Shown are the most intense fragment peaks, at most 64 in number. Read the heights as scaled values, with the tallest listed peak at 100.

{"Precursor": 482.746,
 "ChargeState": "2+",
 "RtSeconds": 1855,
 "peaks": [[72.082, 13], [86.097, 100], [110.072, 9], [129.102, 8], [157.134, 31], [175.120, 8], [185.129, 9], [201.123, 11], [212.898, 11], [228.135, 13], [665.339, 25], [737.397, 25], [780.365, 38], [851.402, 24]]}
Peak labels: 175.120 = y1 +R, 665.339 = y5, 780.365 = y6 +D, 851.402 = y7 +A, 185.129 = b2 +IA, 157.134 = a2, 86.097 = imm(L/I)
Match: IADFQNTR
Confidence: confident, 99%
Calculated mass: 963.4774 Da
Bond coverage: 4 of 7
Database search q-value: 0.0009
Observed mass: 963.477 Da
Order not shown by the fragments: F4-T7

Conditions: The sample was sourced from Microbacterium sp. The sample: strain: Viu2A. Protein cleavage by trypsin. Measurements were performed with Q Exactive HF as the instrument.